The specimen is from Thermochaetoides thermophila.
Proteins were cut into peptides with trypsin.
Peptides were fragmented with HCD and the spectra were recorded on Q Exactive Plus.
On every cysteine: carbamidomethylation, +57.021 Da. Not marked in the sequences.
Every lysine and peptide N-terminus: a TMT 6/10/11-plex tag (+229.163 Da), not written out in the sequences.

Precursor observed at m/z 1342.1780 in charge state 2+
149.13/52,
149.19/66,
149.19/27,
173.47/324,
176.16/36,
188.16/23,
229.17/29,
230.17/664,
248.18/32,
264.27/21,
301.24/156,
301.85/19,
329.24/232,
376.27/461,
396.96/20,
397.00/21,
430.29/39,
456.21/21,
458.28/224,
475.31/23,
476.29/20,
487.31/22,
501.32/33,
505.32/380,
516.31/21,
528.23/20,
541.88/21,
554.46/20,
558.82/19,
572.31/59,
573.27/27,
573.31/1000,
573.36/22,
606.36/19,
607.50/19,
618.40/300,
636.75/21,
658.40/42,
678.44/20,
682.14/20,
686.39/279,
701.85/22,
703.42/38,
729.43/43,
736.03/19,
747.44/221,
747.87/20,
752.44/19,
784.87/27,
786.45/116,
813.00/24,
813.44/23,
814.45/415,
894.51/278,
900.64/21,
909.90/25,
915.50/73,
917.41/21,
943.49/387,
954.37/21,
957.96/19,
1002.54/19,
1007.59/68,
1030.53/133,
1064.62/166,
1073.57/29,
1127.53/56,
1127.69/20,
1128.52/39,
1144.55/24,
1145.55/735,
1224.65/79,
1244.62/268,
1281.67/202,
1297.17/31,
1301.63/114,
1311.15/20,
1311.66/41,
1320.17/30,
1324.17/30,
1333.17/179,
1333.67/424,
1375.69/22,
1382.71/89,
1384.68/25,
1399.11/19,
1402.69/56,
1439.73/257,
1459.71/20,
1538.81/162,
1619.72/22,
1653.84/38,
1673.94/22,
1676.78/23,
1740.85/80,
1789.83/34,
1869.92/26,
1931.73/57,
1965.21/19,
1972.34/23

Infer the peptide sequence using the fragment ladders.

The precursor's neutral mass is 2682.341 Da, given m/z 1342.1780 and charge 2+.

Series: y; read from: C-terminus; start: water plus a proton (19.018):
y1 376.27: +357.25 = K(+229.16)
y2 505.32: +129.05 = E
y3 618.40: +113.08 = L/I
y4 747.44: +129.04 = E
y5 894.51: +147.07 = F
y6 1007.59: +113.08 = L/I
y7 1064.62: +57.03 = G
y8 1224.65: +160.03 = C(+57.02)
y9 1281.67: +57.02 = G
y10 1382.71: +101.04 = T
y11 1439.73: +57.02 = G
y12 1538.81: +99.08 = V
y13 1653.84: +115.03 = D
y15 1869.92: +216.08 = maybe D + T, or E + S; order not shown
Difference between MH+ and the last y ion: 813.43 = a gap, not read here

From a start of one proton (1.007), the b ions read from the N-terminal end:
b1 329.24: +328.23 = V with the terminal +229.16
b2 458.28: +129.04 = E
b3 573.31: +115.03 = D
b4 686.39: +113.08 = L/I
b5 814.45: +128.06 = Q
b6 943.49: +129.04 = E
b7 1030.53: +87.04 = S
b8 1145.55: +115.02 = D
b9 1244.62: +99.07 = V
b10 1301.63: +57.01 = G
b11 1402.69: +101.06 = T
b12 1459.71: +57.02 = G
b? 1789.83: +330.12 = a gap, not read here

VEDLQESDVGTGCGLFEIEK, calculated mass 2682.346 Da, is the peptide that was matched. Caveat: nothing in these steps tells L from I.

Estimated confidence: firm
What each peak is:
230.17 intact tag
301.24 a1+
329.24 b1+
376.27 y1+
430.29 a2+
458.28 b2+
487.31 y2-H2O+
505.32 y2+
573.31 b3+
618.40 y3+
658.40 a4+
686.39 b4+
729.43 y4-H2O+
747.44 y4+
786.45 a5+
814.45 b5+
894.51 y5+
915.50 a6+
943.49 b6+
1007.59 y6+
1030.53 b7+
1064.62 y7+
1127.53 b8-H2O+
1128.52 b8-NH3+
1145.55 b8+
1224.65 y8+
1244.62 b9+
1281.67 y9+
1301.63 b10+
1333.17 p-H2O++
1333.67 p-NH3++
1382.71 y10+
1384.68 b11-H2O+
1402.69 b11+
1439.73 y11+
1459.71 b12+
1538.81 y12+
1653.84 y13+
1740.85 y14+
1789.83 b15+
1869.92 y15+